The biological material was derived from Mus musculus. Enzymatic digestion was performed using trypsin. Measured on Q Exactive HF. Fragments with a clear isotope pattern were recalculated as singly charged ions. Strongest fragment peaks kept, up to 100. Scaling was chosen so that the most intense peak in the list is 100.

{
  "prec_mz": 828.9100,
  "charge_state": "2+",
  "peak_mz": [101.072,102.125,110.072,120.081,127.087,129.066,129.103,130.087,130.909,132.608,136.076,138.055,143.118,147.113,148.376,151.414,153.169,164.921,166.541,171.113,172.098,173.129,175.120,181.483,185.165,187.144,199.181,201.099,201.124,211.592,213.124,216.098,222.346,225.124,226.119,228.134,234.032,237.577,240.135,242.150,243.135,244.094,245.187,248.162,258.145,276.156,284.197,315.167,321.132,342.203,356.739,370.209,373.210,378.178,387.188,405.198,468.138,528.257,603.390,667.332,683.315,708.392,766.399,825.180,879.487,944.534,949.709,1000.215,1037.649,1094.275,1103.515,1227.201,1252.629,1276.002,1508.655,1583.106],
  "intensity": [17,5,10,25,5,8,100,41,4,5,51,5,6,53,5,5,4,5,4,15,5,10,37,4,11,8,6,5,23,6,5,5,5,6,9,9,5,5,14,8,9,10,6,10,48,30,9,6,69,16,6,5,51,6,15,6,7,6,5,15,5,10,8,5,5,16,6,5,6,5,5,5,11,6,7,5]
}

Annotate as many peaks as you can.
a1 at 101.072, imm. F at 120.081, y1-H2O at 129.103, y1-NH3 at 130.087, imm. Y at 136.076, y1 at 147.113, a2 at 216.098, b2 at 244.094, y2-H2O at 258.145, y2 at 276.156, y3-H2O at 387.188, y3 at 405.198, y5 at 667.332, y6 at 766.399, y7 at 879.487, b11 at 1252.629

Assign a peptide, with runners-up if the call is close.
QDDGSFKIVYVEEK
Estimated confidence: firm, 99%
Other candidates: none in contention